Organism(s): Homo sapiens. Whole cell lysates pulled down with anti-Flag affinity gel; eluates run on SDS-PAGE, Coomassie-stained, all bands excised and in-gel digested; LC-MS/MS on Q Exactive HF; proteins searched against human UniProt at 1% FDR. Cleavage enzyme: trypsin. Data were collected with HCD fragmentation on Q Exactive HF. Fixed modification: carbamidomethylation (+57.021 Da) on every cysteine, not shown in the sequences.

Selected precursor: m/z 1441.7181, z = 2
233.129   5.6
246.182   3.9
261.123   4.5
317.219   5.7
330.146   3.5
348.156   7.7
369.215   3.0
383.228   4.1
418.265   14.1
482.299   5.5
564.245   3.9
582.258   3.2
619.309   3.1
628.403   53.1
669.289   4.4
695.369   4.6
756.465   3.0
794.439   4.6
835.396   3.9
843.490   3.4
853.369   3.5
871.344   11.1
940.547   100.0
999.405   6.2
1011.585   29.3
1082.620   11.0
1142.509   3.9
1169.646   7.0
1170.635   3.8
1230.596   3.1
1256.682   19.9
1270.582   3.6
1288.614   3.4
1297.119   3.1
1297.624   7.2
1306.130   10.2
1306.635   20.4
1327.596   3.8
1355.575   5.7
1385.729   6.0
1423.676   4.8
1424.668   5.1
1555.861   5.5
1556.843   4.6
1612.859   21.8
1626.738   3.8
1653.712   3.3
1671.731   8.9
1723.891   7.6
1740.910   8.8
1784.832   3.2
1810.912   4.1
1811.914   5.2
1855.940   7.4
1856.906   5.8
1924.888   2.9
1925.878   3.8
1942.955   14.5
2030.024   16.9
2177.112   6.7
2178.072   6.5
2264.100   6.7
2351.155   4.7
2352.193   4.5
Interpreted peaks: int(PY-CO) (233.129), y2 (246.182), int(PY) (261.123), y3 (317.219), int(PYS-H2O) (330.146), int(PYS) (348.156), b4 (369.215), int(PITA) (383.228), y4 (418.265), int(PITAV) (482.299), int(PYSSF) (582.258), b6 (619.309), y6 (628.403), int(PYSSFS) (669.289), y7 (756.465), b8-H2O (835.396), y8 (843.490), y9 (940.547), y10 (1011.585), y11 (1082.620), b11 (1142.509), y12 (1169.646), y13 (1256.682), b12 (1270.582), y26-H2O 2+ (1297.119), y26-NH3 2+ (1297.624), y26 2+ (1306.130), y26 2+ isotope (1306.635), b13 (1327.596), y14 (1385.729), y16 (1555.861), y17 (1612.859), b16 (1626.738), y18-NH3 (1723.891), y18 (1740.910), y19 (1855.940), b20-H2O (1924.888), b20-NH3 (1925.878), y20 (1942.955), y21 (2030.024), y22 (2177.112), y23 (2264.100), y24 (2351.155)
Hits:
1. SALPYSSFSSDQGLGESSAAPSQPITAVK | 99%
Formula: C125H196N32O46
Monoisotopic mass: 2881.3981 Da
Share of listed intensity explained: 82%
Cleavages seen: 23 of 28
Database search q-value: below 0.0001
Neutral mass: 2881.422 Da
Order taken from the database: S1-L3, L14-G15, P24-I25, V28-K29